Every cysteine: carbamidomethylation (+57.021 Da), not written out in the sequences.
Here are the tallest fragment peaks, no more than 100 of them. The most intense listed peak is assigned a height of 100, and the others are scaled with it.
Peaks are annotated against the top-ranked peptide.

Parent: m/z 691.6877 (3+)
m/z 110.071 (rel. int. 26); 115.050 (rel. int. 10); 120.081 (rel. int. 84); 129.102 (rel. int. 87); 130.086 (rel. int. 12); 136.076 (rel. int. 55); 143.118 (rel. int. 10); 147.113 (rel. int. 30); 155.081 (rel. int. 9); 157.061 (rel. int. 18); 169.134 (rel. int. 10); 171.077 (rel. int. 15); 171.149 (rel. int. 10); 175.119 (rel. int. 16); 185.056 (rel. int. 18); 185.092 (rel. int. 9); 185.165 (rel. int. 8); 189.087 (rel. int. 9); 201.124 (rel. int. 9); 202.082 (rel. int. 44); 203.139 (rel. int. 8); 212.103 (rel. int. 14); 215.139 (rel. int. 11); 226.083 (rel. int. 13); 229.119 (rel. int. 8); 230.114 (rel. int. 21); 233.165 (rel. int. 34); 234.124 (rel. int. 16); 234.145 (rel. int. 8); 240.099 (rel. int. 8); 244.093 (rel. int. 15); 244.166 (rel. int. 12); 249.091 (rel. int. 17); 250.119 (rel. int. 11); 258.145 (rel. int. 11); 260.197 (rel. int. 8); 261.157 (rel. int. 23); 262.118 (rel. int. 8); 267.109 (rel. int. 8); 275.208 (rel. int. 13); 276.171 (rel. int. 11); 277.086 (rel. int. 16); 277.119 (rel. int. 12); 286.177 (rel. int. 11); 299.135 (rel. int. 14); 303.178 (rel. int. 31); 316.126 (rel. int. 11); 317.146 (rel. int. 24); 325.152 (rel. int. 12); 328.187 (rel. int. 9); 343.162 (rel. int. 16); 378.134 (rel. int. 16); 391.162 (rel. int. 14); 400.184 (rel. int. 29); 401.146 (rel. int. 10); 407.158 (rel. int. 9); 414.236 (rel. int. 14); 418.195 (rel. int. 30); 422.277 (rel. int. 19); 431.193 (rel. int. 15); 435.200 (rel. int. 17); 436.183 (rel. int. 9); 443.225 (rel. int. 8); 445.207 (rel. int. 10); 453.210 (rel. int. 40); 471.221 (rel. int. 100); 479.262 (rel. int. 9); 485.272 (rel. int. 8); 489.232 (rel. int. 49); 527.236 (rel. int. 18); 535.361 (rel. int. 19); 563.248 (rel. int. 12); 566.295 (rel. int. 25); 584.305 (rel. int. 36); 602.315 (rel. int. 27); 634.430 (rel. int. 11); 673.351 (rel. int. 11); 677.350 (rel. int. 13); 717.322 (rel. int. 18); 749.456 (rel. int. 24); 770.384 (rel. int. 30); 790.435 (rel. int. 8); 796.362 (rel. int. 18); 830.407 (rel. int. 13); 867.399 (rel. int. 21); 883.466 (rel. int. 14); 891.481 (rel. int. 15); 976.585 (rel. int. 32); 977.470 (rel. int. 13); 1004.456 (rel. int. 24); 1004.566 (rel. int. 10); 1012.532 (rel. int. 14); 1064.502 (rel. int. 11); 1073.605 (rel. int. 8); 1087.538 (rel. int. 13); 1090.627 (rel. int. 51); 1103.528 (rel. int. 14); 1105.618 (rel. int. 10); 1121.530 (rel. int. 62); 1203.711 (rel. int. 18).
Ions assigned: 147.113 y1+ +K | 275.208 y2+ +K | 422.277 y3+ +F | 535.361 y4+ +I | 634.430 y5+ +V | 749.456 y6+ +D | 976.585 y9+ +GGI | 1090.627 y10+ +N | 1203.711 y11+ +L | 202.082 b2+ +SN | 316.126 b3+ +N | 129.102 y1-H2O+ | 130.086 y1-NH3+ | 1073.605 y10-NH3+ | 185.056 b2-NH3+ | 328.187 int. IDV | 343.162 int. GGID | 391.162 int. NFE | 407.158 int. ENY | 120.081 imm. F | 136.076 imm. Y
Top hit: SNNFENYLNGGIDVIFKK as its M+1 isotope
Conf.: 90%
Molecular formula: C94H142N24O29 | Matched intensity: 30% | Observed mass: 2072.041 Da (M+1 peak)

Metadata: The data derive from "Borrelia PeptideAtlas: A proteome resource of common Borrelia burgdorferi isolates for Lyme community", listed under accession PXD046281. The sample was taken from Borreliella burgdorferi. Experimental condition: run type: fraction series; strain: B31-5A4; extract: total proteome, high pH reversed-phase fractionation; fraction: fraction 10.